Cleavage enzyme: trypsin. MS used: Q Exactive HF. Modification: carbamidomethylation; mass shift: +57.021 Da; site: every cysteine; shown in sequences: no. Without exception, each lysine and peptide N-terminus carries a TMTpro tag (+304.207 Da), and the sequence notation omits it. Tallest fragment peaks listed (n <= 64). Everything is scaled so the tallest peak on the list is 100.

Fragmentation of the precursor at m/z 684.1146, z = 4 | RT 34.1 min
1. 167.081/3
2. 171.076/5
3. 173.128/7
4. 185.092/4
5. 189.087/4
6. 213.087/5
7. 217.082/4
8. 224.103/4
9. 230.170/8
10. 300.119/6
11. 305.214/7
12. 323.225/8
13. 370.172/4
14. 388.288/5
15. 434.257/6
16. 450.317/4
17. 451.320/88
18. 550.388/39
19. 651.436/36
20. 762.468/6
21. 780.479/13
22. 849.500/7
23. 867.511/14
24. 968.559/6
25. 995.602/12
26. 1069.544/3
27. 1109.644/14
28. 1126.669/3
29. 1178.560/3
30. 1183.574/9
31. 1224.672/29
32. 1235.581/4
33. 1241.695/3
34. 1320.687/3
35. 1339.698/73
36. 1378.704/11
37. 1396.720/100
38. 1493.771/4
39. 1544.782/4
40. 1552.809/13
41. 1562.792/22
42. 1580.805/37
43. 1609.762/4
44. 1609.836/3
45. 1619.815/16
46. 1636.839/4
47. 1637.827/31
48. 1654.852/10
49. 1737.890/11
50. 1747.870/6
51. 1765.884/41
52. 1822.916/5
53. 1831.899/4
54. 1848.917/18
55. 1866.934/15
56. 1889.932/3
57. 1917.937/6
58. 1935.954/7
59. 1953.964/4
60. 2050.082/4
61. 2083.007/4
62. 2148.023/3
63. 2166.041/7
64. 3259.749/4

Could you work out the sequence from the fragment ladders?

Converting the precursor at m/z 684.1146 (4+) to neutral mass gives 2732.429 Da.

In the y series, reading runs from the C-terminus and begins at water plus a proton (19.018):
y1 451.320: +432.302 = K(+304.21)
y2 550.388: +99.068 = V
y3 651.436: +101.048 = T
y4 780.479: +129.043 = E
y5 867.511: +87.032 = S
y6 968.559: +101.048 = T
Spacing between the final y ion and MH+: 1764.88 = an unresolved gap

The b-ion series, read from the N-terminus, with a start of 1.007 (one proton):
b1 434.257: +433.250 = E with the terminal +304.21
b3 995.602: +561.345 = a gap (could be E + K(+304.21), in either order)
b4 1109.644: +114.042 = N
b5 1224.672: +115.028 = D
b6 1339.698: +115.026 = D
b7 1396.720: +57.022 = G
b8 1493.771: +97.051 = P
b9 1580.805: +87.034 = S
b10 1637.827: +57.022 = G
b11 1765.884: +128.057 = Q
b12 1866.934: +101.050 = T
b13 1953.964: +87.030 = S
b14 2083.007: +129.043 = E
MH+ - H2O - last b ion: 632.42 = an unresolved gap

Sequence with mass gaps: E[561.345]NDDGPSGQTSETVK.

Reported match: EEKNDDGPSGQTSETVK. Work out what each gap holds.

561.345 = EK[TMTpro] (calculated 561.345)
Its calculated mass is 2732.429 Da, and the precursor gives 2732.429.

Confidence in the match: firm, 99%
Ion assignments:
167.081 int. PS-18
171.076 int. TS-18
185.092 int. PS
189.087 int. TS
217.082 int. SE
305.214 whole tag
370.172 int. PSGQ
434.257 b(1)
451.320 y(1)
550.388 y(2)
651.436 y(3)
762.468 y(4)-18
780.479 y(4)
849.500 y(5)-18
867.511 y(5)
968.559 y(6)
995.602 b(3)
1109.644 b(4)
1224.672 b(5)
1320.687 y(10)-17
1339.698 b(6)
1378.704 b(7)-18
1396.720 b(7)
1493.771 b(8)
1552.809 a(9)
1562.792 b(9)-18
1580.805 b(9)
1609.836 a(10)
1619.815 b(10)-18
1637.827 b(10)
1737.890 a(11)
1747.870 b(11)-18
1765.884 b(11)
1848.917 b(12)-18
1866.934 b(12)
1935.954 b(13)-18
1953.964 b(13)
2083.007 b(14)
2166.041 b(15)-18